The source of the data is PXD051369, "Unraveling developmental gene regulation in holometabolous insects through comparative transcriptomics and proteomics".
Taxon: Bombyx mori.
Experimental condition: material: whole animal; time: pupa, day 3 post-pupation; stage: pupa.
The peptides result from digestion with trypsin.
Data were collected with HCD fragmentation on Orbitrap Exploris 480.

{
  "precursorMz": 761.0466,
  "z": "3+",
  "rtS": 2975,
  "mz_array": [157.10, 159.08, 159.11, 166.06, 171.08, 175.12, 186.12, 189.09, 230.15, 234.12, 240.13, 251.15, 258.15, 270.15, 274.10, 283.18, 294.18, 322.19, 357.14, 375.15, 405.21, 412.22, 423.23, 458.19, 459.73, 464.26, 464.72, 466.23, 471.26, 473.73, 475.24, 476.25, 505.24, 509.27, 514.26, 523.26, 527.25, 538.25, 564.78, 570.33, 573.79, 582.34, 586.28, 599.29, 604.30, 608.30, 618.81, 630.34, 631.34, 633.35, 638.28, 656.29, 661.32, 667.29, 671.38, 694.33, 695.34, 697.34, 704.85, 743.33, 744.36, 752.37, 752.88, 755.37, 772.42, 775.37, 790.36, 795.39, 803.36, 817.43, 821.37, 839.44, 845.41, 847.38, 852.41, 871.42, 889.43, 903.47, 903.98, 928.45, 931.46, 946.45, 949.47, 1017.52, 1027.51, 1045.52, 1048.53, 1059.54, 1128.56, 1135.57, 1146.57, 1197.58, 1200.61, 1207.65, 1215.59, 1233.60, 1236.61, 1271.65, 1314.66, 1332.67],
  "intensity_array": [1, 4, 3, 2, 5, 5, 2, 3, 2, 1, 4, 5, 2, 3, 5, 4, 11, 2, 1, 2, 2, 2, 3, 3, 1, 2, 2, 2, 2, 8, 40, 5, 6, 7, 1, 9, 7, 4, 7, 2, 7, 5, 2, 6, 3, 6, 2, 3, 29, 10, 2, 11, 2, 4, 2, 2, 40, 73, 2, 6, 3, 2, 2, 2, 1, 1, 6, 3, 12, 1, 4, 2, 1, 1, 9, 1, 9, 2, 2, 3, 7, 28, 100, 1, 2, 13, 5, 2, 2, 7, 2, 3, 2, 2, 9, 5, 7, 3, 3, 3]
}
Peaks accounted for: y2 +FK at 294.18 | y3 +E at 423.23 | y4 +D at 538.25 | y5 +E at 667.29 | y6 +K at 795.39 | y7 +G at 852.41 | y8 +P at 949.47 | y8 2+ at 475.24 | y9 +V at 1048.53 | y10 +S at 1135.57 | y11 +T at 1236.61 | y11 2+ at 618.81 | y17 2+ at 903.47 | b2 +TG at 159.08 | b3 +D at 274.10 | b4 +T at 375.15 | b6 +TK at 604.30 | b7 +G at 661.32 | b8 +E at 790.36 | b9 +V at 889.43 | b10 +G at 946.45 | b10 2+ at 473.73 | b11 +V at 1045.52 | b11 2+ at 523.26 | b12 +T at 1146.57 | b12 2+ at 573.79 | b13 +S at 1233.60 | b14 +V at 1332.67 | y3-H2O at 405.21 | y8-H2O at 931.46 | y8-H2O 2+ at 466.23 | b4-H2O at 357.14 | b5-H2O at 458.19 | b6-H2O at 586.28 | b9-H2O at 871.42 | b10-H2O at 928.45 | b10-H2O 2+ at 464.72 | b11-H2O at 1027.51 | b11-H2O 2+ at 514.26 | b12-H2O at 1128.56 | b12-H2O 2+ at 564.78 | b13-H2O at 1215.59 | b13-H2O 2+ at 608.30 | b14-H2O at 1314.66 | a11 at 1017.52 | p-NH3 3+ at 755.37 | int(VG) at 157.10 | int(TS-H2O) at 171.08 | int(KG) at 186.12 | int(TS) at 189.09 | int(TK) at 230.15 | int(KE-H2O) at 240.13 | int(KE) at 258.15 | int(PGK) at 283.18 | int(PGKE) at 412.22 | int(PGKED) at 527.25 | int(PGKEDE) at 656.29
Matches:
1. TGDTTKGEVGVTSVPGKEDEFK, very high
Mods: none
Molecular formula: C97H157N25O38
Bond coverage: 19 of 21
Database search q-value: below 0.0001
Measured neutral mass: 2280.118 Da